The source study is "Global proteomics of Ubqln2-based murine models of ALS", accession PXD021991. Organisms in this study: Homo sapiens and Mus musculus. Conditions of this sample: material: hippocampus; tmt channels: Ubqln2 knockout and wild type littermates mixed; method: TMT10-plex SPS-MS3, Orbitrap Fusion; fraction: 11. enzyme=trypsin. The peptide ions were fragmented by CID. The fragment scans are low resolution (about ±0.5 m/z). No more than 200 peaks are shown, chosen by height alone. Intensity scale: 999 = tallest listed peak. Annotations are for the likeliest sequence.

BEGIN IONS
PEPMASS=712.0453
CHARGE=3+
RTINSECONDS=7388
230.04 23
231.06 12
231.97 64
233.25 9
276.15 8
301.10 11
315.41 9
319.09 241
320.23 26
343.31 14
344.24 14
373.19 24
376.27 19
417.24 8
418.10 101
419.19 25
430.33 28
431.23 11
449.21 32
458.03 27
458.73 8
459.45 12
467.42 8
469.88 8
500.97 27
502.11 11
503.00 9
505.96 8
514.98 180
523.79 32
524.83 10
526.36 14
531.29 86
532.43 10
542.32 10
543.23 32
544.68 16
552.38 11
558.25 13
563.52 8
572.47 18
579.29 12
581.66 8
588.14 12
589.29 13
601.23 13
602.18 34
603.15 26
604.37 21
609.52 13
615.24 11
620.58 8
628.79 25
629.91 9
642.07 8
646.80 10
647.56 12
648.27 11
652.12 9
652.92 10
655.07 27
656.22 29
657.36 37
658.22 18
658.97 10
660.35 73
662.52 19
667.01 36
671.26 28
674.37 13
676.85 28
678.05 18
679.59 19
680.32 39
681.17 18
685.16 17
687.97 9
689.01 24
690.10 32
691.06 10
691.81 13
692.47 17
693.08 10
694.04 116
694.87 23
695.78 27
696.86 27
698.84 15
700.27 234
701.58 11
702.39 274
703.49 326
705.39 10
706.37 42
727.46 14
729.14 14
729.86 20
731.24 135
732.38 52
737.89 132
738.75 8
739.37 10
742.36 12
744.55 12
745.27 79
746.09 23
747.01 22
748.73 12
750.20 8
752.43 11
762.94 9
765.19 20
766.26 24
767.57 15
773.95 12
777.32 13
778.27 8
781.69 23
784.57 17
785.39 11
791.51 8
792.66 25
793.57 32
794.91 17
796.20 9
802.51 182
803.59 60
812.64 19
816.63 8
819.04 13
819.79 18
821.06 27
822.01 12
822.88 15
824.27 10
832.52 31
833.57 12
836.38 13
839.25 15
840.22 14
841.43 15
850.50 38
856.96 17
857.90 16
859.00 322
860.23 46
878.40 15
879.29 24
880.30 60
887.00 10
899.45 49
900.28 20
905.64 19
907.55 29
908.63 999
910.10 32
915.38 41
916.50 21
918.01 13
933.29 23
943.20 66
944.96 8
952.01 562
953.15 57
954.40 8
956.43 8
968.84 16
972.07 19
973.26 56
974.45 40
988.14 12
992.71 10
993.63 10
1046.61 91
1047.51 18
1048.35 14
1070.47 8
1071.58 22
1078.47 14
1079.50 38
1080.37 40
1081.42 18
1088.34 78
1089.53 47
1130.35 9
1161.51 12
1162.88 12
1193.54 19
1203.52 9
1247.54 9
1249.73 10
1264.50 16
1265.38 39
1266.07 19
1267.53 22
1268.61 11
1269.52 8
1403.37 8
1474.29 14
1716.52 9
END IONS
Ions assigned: 231.97 y_2 +GR, 319.09 y_3 +S, 418.10 y_4 +V, 660.35 y_6 +EL, 731.24 y_7 +A, 973.26 y_10 +GNA, 1088.34 y_11 +D, 430.33 b_2 +(+229.16)-TV, 745.27 b_5 +TDV, 832.52 b_6 +S, 933.29 b_7 +T, 1046.61 b_8 +I, 702.39 b_12++, 737.89 b_13++ +A, 859.00 b_15++ +EL, 908.63 b_16++ +V, 952.01 b_17++ +S, 915.38 b_7-H2O, 531.29 y_5 or b_3, 419.19 y_4 M+1, 431.23 b_2 M+1, 732.38 y_7 M+1, 746.09 b_5 M+1, 833.57 b_6 M+1, 974.45 y_10 M+1, 1047.51 b_8 M+1, 1089.53 y_11 M+1
First choice: (+229.16)-TVTDVSTIDGNAAELVSGR (99%)
PTMs: a TMT 6/10/11-plex tag on the N-terminus
Calculated monoisotopic mass: 2133.1116 Da
Explained intensity: 47%
Neutral mass: 2133.114 Da
Order taken from the database: T1-V2, T3-V5, G10-A12, E14-L15, G18-R19